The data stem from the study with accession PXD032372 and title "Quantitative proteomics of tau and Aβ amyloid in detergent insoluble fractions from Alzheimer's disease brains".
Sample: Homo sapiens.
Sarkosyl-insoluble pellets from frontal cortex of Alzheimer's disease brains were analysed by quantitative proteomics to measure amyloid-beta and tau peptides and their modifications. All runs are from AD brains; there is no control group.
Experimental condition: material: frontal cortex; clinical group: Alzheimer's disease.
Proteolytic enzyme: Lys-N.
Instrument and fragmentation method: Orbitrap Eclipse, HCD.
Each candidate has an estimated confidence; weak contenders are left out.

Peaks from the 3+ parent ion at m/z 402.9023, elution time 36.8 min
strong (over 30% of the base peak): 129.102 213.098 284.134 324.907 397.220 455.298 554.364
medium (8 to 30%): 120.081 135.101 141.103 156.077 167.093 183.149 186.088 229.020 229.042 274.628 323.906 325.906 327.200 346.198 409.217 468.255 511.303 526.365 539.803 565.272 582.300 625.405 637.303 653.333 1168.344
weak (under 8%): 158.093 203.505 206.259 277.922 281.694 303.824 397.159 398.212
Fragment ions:
* 213.098 = y1+ +H[Carbamidomethyl]
* 284.134 = y2+ +A
* 397.220 = y3+ +L
* 468.255 = y4+ +A
* 582.300 = y5+ +N
* 653.333 = y6+ +A
* 539.803 = y11++
* 455.298 = b5+
* 554.364 = b6+ +V
* 625.405 = b7+ +A
* 565.272 = y5-NH3+
* 158.093 = int AN-CO
* 186.088 = int AN
* 327.200 = int VVAG
Peptide: KVVAGVANALAH[Carbamidomethyl], 75%
Neutral mass: 1205.685 Da